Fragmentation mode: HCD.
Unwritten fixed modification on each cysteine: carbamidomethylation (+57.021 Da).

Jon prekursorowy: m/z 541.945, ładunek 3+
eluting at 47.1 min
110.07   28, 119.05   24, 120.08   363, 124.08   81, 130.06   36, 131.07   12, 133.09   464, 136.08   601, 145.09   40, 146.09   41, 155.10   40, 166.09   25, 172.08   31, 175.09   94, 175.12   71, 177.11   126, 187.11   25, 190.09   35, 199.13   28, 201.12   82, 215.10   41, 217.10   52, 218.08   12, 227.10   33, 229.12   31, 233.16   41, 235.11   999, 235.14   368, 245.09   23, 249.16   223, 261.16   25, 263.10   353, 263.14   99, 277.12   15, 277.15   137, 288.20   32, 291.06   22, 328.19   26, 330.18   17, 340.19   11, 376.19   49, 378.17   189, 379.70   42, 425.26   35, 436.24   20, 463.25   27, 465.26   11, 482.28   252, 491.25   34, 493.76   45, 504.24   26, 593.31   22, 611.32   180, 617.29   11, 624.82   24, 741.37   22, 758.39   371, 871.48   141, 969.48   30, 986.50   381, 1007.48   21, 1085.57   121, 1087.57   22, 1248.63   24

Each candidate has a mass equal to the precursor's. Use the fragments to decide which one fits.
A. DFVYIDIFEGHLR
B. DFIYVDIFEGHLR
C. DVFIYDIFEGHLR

B, which is DFIYVDIFEGHLR. The b and y ion matches total 12 for A, 16 for B and 12 for C.

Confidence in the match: confident, 99%
Peak labels: 110.07 -> immonium H, 120.08 -> immonium F, 136.08 -> immonium Y, 175.12 -> y1, 187.11 -> internal VD-28, 201.12 -> internal DI-28, 215.10 -> internal VD, 229.12 -> internal DI, 233.16 -> internal FI-28, 235.11 -> a2, 235.14 -> internal YV-28, 245.09 -> b2-18, 249.16 -> internal IY-28, 261.16 -> internal FI, 263.10 -> b2, 263.14 -> internal YV, 277.15 -> internal IY, 288.20 -> y2, 328.19 -> internal VDI, 376.19 -> b3, 378.17 -> internal YVD, 379.70 -> y6(2+), 425.26 -> y3, 436.24 -> y7(2+), 465.26 -> y4-17, 482.28 -> y4, 491.25 -> internal IYVD, 493.76 -> y8(2+), 611.32 -> y5, 624.82 -> y10(2+), 741.37 -> y6-17, 758.39 -> y6, 871.48 -> y7, 969.48 -> y8-17, 986.50 -> y8, 1085.57 -> y9, 1248.63 -> y10